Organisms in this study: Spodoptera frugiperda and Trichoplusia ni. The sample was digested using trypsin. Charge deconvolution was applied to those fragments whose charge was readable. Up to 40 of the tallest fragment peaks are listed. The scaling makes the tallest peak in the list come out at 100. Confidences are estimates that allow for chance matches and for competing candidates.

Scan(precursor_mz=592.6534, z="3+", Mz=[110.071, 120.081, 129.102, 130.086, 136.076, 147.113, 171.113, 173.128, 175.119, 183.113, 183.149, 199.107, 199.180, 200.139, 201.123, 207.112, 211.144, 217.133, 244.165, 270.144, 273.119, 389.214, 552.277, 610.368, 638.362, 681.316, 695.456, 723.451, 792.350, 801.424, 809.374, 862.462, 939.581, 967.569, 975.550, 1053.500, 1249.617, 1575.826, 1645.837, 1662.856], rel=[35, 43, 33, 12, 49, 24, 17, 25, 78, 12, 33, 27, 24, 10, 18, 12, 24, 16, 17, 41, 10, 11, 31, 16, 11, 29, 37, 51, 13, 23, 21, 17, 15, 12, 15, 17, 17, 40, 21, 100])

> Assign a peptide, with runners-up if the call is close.
ISGLRPVPFQEYVDR, 99%

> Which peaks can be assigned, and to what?
120.08 immonium F
136.08 immonium Y
171.11 GL internal
173.13 a2
175.12 y1
183.11 b2-H2O
201.12 b2
273.12 y2-NH3
389.21 y3
552.28 y4
681.32 y5
695.46 a7
723.45 b7
792.35 y6-NH3
801.42 b14++
809.37 y6
939.58 a9
967.57 b9
1053.50 y8
1249.62 y10
1575.83 y13
1645.84 y14-NH3
1662.86 y14

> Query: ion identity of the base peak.
m/z 1662.856 = y14; the last 14 residues (SGLRPVPFQEYVDR), charge 1+.

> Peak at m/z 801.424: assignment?
Ion: b14++. m/z: 801.424. Corresponds to the first 14 residues (ISGLRPVPFQEYVD), charge 2+.

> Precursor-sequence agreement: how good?
theoretical_mz=592.6528; error=+1.0 ppm.

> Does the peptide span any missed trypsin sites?
Count: 0.